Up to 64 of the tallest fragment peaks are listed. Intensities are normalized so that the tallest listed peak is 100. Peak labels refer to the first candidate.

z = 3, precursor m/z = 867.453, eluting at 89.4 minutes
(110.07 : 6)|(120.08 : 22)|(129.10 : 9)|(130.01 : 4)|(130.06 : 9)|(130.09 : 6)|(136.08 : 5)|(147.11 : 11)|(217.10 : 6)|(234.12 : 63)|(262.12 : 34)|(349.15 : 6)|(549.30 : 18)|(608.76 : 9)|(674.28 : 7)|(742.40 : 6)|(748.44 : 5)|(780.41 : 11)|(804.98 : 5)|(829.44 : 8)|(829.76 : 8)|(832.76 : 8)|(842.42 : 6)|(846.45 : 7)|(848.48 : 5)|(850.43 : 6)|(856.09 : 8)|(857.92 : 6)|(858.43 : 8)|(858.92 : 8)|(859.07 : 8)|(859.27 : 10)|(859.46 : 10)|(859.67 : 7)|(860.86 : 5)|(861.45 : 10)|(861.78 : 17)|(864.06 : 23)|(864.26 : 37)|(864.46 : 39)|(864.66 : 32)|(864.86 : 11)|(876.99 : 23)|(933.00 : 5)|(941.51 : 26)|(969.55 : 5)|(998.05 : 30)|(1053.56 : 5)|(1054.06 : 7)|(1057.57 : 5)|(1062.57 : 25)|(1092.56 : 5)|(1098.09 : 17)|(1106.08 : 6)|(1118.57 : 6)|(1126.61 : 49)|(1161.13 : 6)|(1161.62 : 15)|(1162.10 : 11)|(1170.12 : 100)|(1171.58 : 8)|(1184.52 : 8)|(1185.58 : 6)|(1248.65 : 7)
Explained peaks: 110.07 -> imm. H | 120.08 -> imm. F | 129.10 -> y1-H2O | 130.09 -> y1-NH3 | 147.11 -> y1 | 234.12 -> a2 | 262.12 -> b2 | 349.15 -> b3 | 742.40 -> y13^2 | 780.41 -> y22^3 | 829.44 -> y23^3 | 848.48 -> y15^2 | 861.45 -> prec-H2O^3 | 861.78 -> prec-NH3^3 | 876.99 -> y16^2 | 933.00 -> y17-NH3^2 | 941.51 -> y17^2 | 998.05 -> y18^2 | 1053.56 -> y19-H2O^2 | 1054.06 -> y19-NH3^2 | 1062.57 -> y19^2 | 1098.09 -> y20^2 | 1126.61 -> y21^2 | 1170.12 -> y22^2
Call: NFSGAELEGLVRAAQSTAMNRHIK
Confidence: 0.90
Next best: none
Mods: none; Theoretical neutral mass: 2599.3289 Da; Explained intensity: 55%; Bonds covered: 11 of 23; From protein: Vesicle-fusing ATPase (Nsf, P46460); Species: Mus musculus; Order not shown by the fragments: L10-V11, R12-I23

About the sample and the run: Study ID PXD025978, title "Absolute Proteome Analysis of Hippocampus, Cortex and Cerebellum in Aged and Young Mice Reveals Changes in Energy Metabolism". The sample was sourced from Mus musculus. Experimental condition: strain: C57BL/10J; extract: SDS lysate, MED FASP LysC and trypsin digest. Protein digestion was performed with trypsin. Instrument = Q Exactive HF; fragmentation = HCD.